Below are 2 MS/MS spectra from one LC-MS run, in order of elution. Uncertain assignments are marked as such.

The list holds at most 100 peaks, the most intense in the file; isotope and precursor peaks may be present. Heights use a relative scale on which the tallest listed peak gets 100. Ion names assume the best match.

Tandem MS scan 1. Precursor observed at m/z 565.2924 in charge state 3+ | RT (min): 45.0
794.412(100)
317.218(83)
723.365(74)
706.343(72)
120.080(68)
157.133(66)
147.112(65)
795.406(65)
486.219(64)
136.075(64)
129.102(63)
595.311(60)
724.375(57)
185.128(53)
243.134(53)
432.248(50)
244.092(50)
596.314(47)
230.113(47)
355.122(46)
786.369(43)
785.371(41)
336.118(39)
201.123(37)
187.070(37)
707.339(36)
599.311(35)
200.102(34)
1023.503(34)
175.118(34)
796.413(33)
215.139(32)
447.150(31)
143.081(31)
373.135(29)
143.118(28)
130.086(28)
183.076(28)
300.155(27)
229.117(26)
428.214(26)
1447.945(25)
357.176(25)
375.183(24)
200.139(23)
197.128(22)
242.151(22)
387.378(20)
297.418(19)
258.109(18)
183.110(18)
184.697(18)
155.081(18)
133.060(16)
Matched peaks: nothing assigned
Proposed peptide: none found

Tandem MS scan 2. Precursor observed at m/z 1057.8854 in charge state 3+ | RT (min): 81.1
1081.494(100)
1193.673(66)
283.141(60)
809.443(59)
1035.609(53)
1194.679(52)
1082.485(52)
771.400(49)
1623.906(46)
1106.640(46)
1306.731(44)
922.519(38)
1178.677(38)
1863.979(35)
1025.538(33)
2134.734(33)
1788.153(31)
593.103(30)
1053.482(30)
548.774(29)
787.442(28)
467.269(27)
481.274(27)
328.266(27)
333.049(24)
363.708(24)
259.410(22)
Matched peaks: nothing assigned
Proposed peptide: unidentified

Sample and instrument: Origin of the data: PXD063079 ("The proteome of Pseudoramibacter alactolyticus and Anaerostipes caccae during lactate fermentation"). The study covers Anaerostipes caccae and Pseudoramibacter alactolyticus. Sample conditions: material: cells; time: mid-exponential phase. Digestion protease: trypsin. Spectra were acquired by HCD fragmentation; the instrument was Q Exactive.